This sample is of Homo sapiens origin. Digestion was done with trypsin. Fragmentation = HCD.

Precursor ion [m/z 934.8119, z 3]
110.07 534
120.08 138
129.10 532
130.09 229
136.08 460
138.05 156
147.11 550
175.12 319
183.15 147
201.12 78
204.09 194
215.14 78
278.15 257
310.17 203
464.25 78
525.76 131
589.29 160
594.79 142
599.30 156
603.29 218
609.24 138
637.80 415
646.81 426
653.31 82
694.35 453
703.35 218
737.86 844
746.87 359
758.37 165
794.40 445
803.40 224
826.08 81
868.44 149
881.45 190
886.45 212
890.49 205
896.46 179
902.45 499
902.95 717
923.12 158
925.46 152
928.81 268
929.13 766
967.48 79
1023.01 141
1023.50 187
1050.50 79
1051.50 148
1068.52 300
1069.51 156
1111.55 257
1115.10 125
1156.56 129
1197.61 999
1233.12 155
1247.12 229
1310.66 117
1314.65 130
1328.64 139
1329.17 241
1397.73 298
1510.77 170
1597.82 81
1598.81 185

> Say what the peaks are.
110.07: imm H
120.08: imm F
129.10: y1-H2O+
130.09: y1-NH3+
136.08: imm Y
147.11: y1+
201.12: int SL
215.14: int LT
310.17: y2+
525.76: b9-H2O++
594.79: b10-NH3++
599.30: y9++
603.29: b10++
637.80: b11-H2O++
646.81: b11++
653.31: b5+
694.35: b12-H2O++
703.35: b12++
737.86: b13-H2O++
746.87: b13++
758.37: y6+
794.40: b14-H2O++
803.40: b14++
896.46: y7-H2O+
928.81: p-H2O+++
929.13: p-NH3+++
967.48: b8+
1023.01: b17++
1050.50: b9-H2O+
1051.50: b9-NH3+
1068.52: b9+
1197.61: y9+
1247.12: b21++
1310.66: y10+
1328.64: b22++
1397.73: y11+
1597.82: y13+

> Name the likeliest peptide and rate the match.
DRFPHSNLTHSLSLPWRPSTYYK
Confidence: 99%

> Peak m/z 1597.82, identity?
m/z 1597.82 is assigned as y13+, that is, the last 13 residues (SLSLPWRPSTYYK), charge 1+.